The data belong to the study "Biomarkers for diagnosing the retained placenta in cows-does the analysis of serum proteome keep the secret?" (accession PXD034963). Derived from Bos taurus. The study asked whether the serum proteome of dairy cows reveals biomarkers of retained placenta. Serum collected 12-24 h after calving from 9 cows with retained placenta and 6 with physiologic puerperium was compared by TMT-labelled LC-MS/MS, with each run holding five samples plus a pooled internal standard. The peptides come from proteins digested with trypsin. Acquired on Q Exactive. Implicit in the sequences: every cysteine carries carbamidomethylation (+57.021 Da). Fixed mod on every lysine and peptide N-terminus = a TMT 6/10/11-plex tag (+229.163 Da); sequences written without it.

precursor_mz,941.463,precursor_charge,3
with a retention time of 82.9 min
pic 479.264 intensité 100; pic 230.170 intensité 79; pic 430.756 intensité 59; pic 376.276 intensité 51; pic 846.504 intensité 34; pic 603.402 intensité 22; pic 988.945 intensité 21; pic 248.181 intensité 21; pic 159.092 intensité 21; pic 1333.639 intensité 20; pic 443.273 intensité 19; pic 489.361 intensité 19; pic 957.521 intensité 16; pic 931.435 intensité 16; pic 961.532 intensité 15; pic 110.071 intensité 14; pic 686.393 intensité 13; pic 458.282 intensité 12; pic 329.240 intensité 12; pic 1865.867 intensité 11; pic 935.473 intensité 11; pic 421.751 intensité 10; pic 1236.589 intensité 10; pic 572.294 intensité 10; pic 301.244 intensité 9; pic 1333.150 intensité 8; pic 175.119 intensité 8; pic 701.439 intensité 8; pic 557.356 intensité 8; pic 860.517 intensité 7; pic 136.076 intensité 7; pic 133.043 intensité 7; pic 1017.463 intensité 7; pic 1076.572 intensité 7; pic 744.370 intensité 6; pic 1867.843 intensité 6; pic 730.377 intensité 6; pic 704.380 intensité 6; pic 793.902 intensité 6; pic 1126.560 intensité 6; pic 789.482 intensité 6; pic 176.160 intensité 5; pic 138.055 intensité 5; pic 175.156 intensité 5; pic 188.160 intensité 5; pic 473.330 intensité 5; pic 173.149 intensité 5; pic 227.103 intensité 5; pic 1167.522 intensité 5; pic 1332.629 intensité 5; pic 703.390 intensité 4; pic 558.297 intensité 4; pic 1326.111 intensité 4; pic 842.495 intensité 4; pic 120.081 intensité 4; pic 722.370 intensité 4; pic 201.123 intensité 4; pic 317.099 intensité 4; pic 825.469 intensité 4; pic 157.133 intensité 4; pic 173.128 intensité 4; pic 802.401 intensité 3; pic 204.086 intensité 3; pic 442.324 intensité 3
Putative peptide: VEVERN[+0.9840]GEWGTVCDDGWNLK (confidence 99%)
Mods: deamidation on N6
Theoretical neutral mass: 2821.3747 Da
Share of listed intensity explained: 65%
Bond coverage: 14 of 19
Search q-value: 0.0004
Order taken from the database: V3-E4, G7-E8, W9-T11, C13-D14
Marked peaks:
* 133.043 = Imm-C(cam)
* 159.092 = Imm-W
* 173.128 = internal TV-CO
* 201.123 = internal TV
* 230.170 = intact tag
* 301.244 = a1+
* 329.240 = b1+
* 376.276 = y1+
* 421.751 = b5++
* 458.282 = b2+
* 479.264 = b6++
* 489.361 = y2+
* 572.294 = b8++
* 603.402 = y3+
* 686.393 = b4+
* 744.370 = b11++
* 789.482 = y4+
* 793.902 = b12++
* 825.469 = b5-NH3+
* 842.495 = b5+
* 846.504 = y5+
* 931.435 = b14++
* 957.521 = b6+
* 961.532 = y6+
* 988.945 = b15++
* 1017.463 = b16++
* 1126.560 = b8-NH3+
* 1167.522 = b18++
* 1236.589 = y8+
* 1865.867 = y14+